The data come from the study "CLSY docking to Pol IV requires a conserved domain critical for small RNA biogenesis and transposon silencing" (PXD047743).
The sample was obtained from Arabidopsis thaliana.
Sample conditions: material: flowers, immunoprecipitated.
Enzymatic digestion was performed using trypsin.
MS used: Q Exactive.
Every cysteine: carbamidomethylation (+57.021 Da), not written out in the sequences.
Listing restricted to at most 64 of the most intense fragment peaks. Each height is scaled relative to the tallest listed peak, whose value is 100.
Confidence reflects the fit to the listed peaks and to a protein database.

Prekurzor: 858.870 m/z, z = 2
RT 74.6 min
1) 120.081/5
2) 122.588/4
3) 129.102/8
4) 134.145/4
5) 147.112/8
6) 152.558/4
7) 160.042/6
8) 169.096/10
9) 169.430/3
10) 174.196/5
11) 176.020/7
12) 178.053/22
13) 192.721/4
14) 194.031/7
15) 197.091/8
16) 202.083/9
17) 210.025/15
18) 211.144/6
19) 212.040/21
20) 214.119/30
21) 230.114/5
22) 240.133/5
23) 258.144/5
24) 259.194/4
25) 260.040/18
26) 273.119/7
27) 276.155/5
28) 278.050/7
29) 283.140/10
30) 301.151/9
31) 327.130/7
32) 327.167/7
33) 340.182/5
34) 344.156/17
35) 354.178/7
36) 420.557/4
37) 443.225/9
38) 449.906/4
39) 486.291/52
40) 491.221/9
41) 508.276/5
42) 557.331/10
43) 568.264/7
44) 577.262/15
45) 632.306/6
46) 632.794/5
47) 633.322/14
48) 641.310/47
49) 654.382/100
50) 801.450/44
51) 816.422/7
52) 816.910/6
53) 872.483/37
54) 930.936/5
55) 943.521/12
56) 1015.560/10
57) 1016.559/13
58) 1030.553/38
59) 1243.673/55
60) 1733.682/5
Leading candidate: NVSLDSHDENSDQEK
Reliability: strong, 90%
Modifications: none
Chemical formula: C67H105N21O32
Calculated monoisotopic mass: 1715.7235 Da
Cleavages seen: 4 of 14
Residues the ladder does not order: N1-V2, L4-Q13
Fragment matches: y(1)-H2O (129.102); y(1) (147.112); b(2)-NH3 (197.091); b(2) (214.119); y(2)-H2O (258.144); y(2) (276.155); b(3)-H2O (283.140); b(3) (301.151)